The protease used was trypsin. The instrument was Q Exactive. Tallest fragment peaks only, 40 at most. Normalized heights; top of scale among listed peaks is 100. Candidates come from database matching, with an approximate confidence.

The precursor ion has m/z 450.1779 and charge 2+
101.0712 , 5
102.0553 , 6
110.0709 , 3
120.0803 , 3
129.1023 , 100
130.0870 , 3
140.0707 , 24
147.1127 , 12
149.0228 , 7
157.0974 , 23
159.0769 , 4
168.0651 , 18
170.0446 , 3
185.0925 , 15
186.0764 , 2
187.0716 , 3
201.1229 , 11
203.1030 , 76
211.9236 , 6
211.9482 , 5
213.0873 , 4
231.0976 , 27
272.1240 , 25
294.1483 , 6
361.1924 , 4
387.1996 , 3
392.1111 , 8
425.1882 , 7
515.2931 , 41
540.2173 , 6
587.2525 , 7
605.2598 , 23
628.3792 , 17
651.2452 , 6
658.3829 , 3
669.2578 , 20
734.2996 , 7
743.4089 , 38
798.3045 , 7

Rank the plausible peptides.
TEEDMM[+15.9949]K
Certainty: 95%

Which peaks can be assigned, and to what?
y1 = 147.11, y2 = 294.15, y3 = 425.19, y4 = 540.22, y5 = 669.26, y6 = 798.30, b2 = 231.10, y1-H2O = 129.10, y1-NH3 = 130.09, y3-CH4SO = 361.19, y5-CH4SO = 605.26, y5-H2O = 651.25, y6-CH4SO = 734.30, b2-H2O = 213.09, a2 = 203.10, Imm-E = 102.06

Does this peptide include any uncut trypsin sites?
No, none.